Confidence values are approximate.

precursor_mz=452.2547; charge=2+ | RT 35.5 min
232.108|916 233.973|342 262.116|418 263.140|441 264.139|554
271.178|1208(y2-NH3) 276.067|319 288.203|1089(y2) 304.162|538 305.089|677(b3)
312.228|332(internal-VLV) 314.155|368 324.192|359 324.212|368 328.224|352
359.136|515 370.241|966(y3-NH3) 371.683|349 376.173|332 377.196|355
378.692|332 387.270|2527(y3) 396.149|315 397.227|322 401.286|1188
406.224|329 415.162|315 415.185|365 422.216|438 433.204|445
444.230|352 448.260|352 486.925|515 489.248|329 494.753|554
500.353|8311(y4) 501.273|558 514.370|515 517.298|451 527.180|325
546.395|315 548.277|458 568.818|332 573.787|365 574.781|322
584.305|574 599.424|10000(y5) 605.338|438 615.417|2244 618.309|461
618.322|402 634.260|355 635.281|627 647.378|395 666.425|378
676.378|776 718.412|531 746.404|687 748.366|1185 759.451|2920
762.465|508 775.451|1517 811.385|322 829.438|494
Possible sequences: {"C[+57.0215]GSVLVRL": "fairly confident, 90%"}
Elemental formula: C38H70N12O11S
Calculated mass: 902.5008 Da
Precursor mass error: -6.6 ppm
Share of listed intensity explained: 45%
Bonds covered: 4 of 7
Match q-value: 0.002
Organism: Homo sapiens
Termini: one end was not made by the enzyme
Order not shown by the fragments: C1-S3, R7-L8

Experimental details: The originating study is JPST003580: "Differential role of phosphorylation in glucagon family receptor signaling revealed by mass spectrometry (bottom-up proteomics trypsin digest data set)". In terms of species, the sample is from Homo sapiens. The sample: strain: FreeStyle 293-F; material: cells; treatment: biotinylated GCGR agonist; dose: 1 µM; time: 10 min. Digestion protease: trypsin.